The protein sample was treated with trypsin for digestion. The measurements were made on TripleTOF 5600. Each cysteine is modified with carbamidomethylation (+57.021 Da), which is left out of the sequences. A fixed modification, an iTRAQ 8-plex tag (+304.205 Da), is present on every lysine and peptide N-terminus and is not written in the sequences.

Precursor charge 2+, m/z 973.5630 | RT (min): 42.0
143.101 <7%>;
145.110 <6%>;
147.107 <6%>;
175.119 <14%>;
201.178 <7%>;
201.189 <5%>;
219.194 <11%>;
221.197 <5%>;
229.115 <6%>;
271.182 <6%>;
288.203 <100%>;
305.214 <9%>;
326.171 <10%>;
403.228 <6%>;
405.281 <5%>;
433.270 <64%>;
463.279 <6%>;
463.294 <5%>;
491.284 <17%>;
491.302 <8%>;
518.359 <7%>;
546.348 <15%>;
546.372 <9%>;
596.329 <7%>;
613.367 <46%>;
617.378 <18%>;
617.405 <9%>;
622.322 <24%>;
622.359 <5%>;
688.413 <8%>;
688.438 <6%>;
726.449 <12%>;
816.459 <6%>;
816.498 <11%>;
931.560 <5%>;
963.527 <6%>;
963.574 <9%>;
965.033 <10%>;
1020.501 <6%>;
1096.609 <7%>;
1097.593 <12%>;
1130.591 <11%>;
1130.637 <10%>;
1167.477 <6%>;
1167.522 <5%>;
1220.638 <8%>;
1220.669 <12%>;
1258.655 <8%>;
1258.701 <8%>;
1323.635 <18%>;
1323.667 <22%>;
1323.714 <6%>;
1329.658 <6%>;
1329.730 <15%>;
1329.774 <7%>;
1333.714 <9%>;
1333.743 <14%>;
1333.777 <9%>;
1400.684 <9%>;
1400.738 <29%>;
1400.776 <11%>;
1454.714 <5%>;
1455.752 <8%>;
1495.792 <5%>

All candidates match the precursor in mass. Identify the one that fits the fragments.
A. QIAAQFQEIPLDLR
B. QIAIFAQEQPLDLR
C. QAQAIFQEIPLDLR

A fits best.

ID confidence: 0.99
Explained peaks:
175.119	y1
288.203	y2
403.228	y3
613.367	y5
726.449	y6
1130.637	y9
1258.701	y10
1329.730	y11
1400.738	y12
433.270	b1
546.348	b2
617.405	b3
688.438	b4
816.498	b5
963.574	b6
1220.669	b8
1333.743	b9
271.182	y2-NH3
596.329	y5-NH3
405.281	a1
518.359	a2
965.033	prec-NH3++
326.171	PLD internal
305.214	tag ion